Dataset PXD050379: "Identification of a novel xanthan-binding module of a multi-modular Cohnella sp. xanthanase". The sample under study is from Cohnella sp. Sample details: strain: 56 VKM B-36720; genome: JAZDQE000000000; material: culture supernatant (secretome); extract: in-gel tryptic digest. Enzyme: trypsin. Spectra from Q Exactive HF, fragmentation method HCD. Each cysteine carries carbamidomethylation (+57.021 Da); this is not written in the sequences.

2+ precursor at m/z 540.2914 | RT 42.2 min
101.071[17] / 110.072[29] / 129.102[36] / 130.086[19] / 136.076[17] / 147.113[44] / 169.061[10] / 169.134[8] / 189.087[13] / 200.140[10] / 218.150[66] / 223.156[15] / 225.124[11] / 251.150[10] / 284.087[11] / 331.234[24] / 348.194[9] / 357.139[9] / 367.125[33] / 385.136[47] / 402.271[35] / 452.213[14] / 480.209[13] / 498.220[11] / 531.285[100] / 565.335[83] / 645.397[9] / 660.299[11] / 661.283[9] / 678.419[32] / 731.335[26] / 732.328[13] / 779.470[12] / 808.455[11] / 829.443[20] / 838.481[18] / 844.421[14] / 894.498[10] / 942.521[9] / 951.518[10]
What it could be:
1. QGDTLYAIAK (0.99)
Formula: C48H78N12O16
Theoretical neutral mass: 1078.5659 Da
Share of listed intensity explained: 75%
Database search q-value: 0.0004
Source protein: LysM peptidoglycan-binding domain-containing protein (KB449_26430, A0ABT6TRE3)
Protein positions: 151-160
Fragment ions: 101.071 is a1 | 129.102 is y1-H2O | 130.086 is y1-NH3 | 136.076 is imm(Y) | 147.113 is y1 | 169.061 is b2-NH3 | 200.140 is y2-H2O | 218.150 is y2 | 284.087 is b3-NH3 | 331.234 is y3 | 348.194 is internal-LYA | 385.136 is b4-NH3 | 402.271 is y4 | 498.220 is b5-NH3 | 531.285 is prec-H2O^2 | 565.335 is y5 | 660.299 is b6-H2O | 661.283 is b6-NH3 | 678.419 is y6 | 731.335 is b7-H2O | 732.328 is b7-NH3 | 779.470 is y7 | 844.421 is b8-H2O | 894.498 is y8 | 951.518 is y9